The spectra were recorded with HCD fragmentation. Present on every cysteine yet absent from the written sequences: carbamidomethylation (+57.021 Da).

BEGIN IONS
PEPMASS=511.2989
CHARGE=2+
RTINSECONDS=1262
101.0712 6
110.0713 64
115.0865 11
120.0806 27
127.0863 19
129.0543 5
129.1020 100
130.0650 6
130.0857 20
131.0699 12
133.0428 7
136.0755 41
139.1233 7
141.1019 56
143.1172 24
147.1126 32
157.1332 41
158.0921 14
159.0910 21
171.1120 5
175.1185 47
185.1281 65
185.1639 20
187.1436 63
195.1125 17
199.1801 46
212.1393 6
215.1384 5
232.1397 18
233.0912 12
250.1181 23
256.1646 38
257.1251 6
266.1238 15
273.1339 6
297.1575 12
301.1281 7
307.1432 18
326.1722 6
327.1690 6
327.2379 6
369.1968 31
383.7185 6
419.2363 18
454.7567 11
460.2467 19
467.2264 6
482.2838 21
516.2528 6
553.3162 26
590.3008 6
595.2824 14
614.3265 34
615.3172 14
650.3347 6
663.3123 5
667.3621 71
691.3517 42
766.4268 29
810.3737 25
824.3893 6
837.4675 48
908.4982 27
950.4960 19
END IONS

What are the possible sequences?
IAAVNALHGR
ID confidence: firm, 99%

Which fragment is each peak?
110.0713,H immonium
157.1332,a(2)
158.0921,y(1)-NH3
175.1185,y(1)
185.1281,b(2)
232.1397,y(2)
256.1646,b(3)
369.1968,y(3)
383.7185,y(7)²⁺
419.2363,y(8)²⁺
454.7567,y(9)²⁺
482.2838,y(4)
553.3162,y(5)
650.3347,y(6)-NH3
667.3621,y(6)
766.4268,y(7)
837.4675,y(8)
908.4982,y(9)

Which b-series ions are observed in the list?
b2 and b3.

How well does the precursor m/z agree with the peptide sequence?
The theoretical m/z is 511.2987, which gives an error of +0.4 ppm.

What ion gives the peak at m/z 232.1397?
The identity of the m/z 232.1397 peak is y(2): the last 2 residues (GR), charge 1+.

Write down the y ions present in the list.
y1, y2, y3, y4, y5, y6, y7, y8 and y9.